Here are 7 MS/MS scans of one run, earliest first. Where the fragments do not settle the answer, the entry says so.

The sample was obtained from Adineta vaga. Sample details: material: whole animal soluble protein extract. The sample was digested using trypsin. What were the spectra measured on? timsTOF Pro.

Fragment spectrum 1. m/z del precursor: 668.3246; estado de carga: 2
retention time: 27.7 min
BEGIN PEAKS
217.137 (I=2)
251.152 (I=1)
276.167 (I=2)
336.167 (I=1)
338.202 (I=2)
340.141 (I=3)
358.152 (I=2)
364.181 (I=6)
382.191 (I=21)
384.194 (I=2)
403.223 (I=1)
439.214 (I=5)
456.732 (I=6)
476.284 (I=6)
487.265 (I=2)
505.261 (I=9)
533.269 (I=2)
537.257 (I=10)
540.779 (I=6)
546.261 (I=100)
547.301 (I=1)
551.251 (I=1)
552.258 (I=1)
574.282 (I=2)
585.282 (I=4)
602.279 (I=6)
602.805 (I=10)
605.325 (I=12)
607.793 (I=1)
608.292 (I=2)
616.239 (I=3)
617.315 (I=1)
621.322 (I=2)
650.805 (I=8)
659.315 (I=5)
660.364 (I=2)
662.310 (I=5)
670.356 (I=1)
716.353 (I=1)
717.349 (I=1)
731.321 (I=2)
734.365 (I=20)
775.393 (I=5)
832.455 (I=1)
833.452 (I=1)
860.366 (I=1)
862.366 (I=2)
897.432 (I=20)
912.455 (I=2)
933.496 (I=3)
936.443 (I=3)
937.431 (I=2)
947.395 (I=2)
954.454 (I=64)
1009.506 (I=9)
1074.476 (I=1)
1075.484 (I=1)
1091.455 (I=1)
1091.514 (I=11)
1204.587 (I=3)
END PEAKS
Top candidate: MLHGYEESLSR(me)
Conf.: 85%
Lower-ranked matches: none close
Peak assignments: 276.167 (y2); 476.284 (y4); 605.325 (y5); 734.365 (y6); 897.432 (y7); 954.454 (y8); 1091.514 (y9); 546.261 (y9++); 1204.587 (y10); 602.805 (y10++); 382.191 (b3); 439.214 (b4); 602.279 (b5); 731.321 (b6); 860.366 (b7); 947.395 (b8); 716.353 (y6-H2O); 717.349 (y6-NH3); 936.443 (y8-H2O); 937.431 (y8-NH3); 537.257 (y9-H2O++); 364.181 (b3-H2O); 217.137 (a2); 574.282 (a5); 659.315 (precursor-H2O++); 251.152 (int. LH); 358.152 (int. HGY)

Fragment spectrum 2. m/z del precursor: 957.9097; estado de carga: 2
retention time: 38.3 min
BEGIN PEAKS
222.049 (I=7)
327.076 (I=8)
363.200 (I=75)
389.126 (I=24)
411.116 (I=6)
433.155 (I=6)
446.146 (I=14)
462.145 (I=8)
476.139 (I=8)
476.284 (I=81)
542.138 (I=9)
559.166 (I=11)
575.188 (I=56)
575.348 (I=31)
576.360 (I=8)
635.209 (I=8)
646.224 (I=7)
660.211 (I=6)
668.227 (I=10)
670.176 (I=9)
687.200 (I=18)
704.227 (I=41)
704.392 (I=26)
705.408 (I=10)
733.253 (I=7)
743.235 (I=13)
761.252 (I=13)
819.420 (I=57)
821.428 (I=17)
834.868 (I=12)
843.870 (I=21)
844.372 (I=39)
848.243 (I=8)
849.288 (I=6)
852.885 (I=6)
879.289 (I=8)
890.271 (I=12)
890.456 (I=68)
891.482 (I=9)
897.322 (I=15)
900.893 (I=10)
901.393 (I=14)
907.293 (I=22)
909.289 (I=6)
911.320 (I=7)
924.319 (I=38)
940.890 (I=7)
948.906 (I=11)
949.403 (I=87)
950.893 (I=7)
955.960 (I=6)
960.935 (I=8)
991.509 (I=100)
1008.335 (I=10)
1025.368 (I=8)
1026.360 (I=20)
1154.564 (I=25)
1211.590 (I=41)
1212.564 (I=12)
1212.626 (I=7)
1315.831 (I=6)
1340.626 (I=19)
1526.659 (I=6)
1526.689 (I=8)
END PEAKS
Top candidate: no peptide assigned

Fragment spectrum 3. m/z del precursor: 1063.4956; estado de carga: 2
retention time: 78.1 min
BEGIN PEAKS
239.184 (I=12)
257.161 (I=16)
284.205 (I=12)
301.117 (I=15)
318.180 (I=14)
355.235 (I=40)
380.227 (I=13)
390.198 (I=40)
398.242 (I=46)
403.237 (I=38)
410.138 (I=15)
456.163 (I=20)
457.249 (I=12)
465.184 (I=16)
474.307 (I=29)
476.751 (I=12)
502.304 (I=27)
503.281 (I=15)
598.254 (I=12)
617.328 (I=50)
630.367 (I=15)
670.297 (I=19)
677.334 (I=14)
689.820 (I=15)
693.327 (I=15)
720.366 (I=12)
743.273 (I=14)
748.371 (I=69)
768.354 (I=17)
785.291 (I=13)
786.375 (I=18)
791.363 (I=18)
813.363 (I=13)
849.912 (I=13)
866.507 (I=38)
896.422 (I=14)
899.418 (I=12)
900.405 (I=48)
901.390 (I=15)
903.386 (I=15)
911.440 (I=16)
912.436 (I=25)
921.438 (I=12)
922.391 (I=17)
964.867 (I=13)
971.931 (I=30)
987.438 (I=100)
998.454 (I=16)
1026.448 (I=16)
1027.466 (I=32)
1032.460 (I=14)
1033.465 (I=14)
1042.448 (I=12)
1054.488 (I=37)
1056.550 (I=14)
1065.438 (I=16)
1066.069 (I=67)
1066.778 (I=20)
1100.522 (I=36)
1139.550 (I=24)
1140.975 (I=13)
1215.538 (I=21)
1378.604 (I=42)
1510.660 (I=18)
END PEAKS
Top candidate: LAVAFDMYDISDD(-h2o)GQIDQK
Conf.: 45%
Lower-ranked matches: LAVAFDMYDISD(-h2o)DGQIDQK (prob. 35%)
The doubt is over which residue is modified.
Peak assignments, assuming the first: 390.198 (y3); 503.281 (y4); 900.405 (y8); 987.438 (y9); 1100.522 (y10); 1215.538 (y11); 1378.604 (y12); 689.820 (y12++); 355.235 (b4); 502.304 (b5); 617.328 (b6); 748.371 (b7); 911.440 (b8); 1026.448 (b9); 1139.550 (b10); 257.161 (y2-H2O); 768.354 (y7-NH3); 998.454 (y18-NH3++); 474.307 (a5); 1054.488 (precursor-H2O++); 318.180 (int. VAF); 410.138 (int. DMY)

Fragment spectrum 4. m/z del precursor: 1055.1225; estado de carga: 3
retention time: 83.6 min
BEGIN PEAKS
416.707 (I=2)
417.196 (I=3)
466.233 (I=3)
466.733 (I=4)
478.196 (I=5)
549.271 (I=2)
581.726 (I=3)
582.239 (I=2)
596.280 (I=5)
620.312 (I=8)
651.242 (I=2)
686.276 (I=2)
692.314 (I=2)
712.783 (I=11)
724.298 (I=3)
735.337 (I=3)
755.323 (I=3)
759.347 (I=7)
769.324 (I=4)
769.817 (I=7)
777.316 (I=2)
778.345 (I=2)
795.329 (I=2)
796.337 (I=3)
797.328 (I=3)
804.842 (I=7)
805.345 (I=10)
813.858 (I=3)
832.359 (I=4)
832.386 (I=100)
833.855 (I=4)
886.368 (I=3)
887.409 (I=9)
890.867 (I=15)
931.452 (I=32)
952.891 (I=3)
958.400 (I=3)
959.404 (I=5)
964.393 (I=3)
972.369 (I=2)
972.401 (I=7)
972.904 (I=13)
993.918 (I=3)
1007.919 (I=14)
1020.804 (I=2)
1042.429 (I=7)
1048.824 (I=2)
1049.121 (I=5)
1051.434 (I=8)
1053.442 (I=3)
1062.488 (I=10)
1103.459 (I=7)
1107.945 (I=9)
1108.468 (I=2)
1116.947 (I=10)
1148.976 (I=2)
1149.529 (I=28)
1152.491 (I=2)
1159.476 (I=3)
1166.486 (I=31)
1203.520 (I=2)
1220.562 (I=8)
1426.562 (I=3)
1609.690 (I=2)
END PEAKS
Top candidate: unidentified

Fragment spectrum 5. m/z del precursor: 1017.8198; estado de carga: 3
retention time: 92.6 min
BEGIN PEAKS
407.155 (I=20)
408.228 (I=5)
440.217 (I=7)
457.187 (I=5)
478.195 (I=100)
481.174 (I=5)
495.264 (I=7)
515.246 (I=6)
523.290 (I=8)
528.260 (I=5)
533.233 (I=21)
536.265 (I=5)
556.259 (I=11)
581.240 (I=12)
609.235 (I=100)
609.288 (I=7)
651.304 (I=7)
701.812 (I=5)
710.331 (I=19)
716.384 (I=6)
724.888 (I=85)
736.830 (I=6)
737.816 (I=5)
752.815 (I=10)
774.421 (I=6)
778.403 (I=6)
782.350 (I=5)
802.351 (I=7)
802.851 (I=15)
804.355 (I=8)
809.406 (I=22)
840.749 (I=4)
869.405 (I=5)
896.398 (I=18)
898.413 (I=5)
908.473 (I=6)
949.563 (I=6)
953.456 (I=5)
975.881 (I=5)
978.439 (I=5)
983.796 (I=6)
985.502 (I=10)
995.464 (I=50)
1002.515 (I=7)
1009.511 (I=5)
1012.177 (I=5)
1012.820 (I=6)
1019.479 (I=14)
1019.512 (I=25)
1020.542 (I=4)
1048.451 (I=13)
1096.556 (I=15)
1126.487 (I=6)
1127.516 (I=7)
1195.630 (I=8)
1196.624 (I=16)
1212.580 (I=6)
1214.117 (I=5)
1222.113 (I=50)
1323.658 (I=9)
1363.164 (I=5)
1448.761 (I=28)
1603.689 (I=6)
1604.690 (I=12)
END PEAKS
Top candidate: DYQAMPGGDLPNMNVPGVVSTVVTDSP(ox)FK
Conf.: 35%
Lower-ranked matches: none close
Peak assignments: 609.288 (y5); 710.331 (y6); 809.406 (y7); 908.473 (y8); 1009.511 (y9); 1096.556 (y10); 1195.630 (y11); 1448.761 (y14); 724.888 (y14++); 774.421 (y15++); 1002.515 (y19++); 1222.113 (y24++); 407.155 (b3); 478.195 (b4); 609.235 (b5); 1048.451 (b10); 1603.689 (b15); 581.240 (a5); 440.217 (int. DLPN); 457.187 (int. PNMN); 556.259 (int. PNMNV); 1604.690 (b15 iso1)

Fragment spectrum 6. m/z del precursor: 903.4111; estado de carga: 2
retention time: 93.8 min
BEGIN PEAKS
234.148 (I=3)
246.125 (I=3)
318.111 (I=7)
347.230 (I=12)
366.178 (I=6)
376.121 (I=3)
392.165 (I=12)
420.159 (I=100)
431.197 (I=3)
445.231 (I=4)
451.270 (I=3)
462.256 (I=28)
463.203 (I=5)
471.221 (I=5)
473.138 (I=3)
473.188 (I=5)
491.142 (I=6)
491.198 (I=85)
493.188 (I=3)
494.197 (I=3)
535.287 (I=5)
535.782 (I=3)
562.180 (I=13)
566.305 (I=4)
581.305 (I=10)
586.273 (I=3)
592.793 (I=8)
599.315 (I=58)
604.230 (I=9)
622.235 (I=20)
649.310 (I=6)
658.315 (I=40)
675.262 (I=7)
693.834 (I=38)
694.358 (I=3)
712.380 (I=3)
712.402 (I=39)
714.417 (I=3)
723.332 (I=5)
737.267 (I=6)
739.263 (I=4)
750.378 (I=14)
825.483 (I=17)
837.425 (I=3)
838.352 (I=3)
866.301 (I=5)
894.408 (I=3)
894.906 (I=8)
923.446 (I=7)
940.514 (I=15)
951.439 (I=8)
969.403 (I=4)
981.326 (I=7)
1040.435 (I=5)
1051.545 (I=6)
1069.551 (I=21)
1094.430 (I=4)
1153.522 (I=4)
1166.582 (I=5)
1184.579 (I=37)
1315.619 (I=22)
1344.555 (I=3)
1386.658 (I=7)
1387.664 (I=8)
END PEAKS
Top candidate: C(pyrocam)YLAMDEDLLHDLSK
Conf.: 75%
Lower-ranked matches: none close
Peak assignments: 234.148 (y2); 347.230 (y3); 462.256 (y4); 599.315 (y5); 712.402 (y6); 825.483 (y7); 940.514 (y8); 1069.551 (y9); 535.287 (y9++); 1184.579 (y10); 592.793 (y10++); 1315.619 (y11); 658.315 (y11++); 1386.658 (y12); 693.834 (y12++); 750.378 (y13++); 420.159 (b3); 491.198 (b4); 622.235 (b5); 737.267 (b6); 866.301 (b7); 981.326 (b8); 1094.430 (b9); 1344.555 (b11); 445.231 (y4-NH3); 581.305 (y5-H2O); 1051.545 (y9-H2O); 1166.582 (y10-H2O); 649.310 (y11-H2O++); 473.188 (b4-H2O); 604.230 (b5-H2O); 392.165 (a3); 463.203 (a4); 894.408 (precursor-H2O++); 894.906 (precursor-NH3++); 318.111 (int. AMD); 366.178 (int. LHD); 376.121 (int. MDE); 431.197 (int. LAMD); 491.142 (int. MDED); 1387.664 (y12 iso1)

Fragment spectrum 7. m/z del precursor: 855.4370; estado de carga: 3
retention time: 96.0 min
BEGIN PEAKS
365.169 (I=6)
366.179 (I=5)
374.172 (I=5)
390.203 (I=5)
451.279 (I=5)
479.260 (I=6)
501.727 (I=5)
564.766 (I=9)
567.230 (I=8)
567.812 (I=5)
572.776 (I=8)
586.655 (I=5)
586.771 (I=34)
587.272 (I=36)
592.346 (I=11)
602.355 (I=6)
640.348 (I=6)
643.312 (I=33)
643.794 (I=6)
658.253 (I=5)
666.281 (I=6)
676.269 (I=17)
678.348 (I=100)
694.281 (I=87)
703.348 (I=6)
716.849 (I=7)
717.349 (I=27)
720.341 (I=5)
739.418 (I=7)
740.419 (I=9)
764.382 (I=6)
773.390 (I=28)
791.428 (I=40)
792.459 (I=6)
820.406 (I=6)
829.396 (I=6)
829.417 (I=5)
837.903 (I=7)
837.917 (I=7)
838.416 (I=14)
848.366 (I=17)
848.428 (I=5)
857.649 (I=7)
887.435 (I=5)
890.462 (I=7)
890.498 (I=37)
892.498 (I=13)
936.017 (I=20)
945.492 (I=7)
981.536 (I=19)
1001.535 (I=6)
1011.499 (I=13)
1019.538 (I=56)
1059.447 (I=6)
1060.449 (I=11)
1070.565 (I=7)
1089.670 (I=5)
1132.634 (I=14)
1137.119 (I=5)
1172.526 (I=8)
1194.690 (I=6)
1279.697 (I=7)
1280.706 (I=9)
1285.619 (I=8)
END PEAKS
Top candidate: HDDPTQPGPNILFLEVLPEFASK
Conf.: 90%
Lower-ranked matches: none close
Peak assignments: 678.348 (y6); 791.428 (y7); 890.498 (y8); 1019.538 (y9); 1132.634 (y10); 1279.697 (y11); 640.348 (y11++); 936.017 (y17++); 694.281 (b6); 848.366 (b8); 1059.447 (b10); 1172.526 (b11); 586.771 (b11++); 1285.619 (b12); 643.312 (b12++); 716.849 (b13++); 773.390 (b14++); 837.903 (b15++); 887.435 (b16++); 1001.535 (y9-H2O); 676.269 (b6-H2O); 764.382 (b14-H2O++); 829.396 (b15-NH3++); 666.281 (a6); 366.179 (int. PGPN); 374.172 (int. PEF); 390.203 (int. FLE); 479.260 (int. PGPNI); 592.346 (int. PGPNIL); 587.272 (b11++ iso1); 1280.706 (y11 iso1)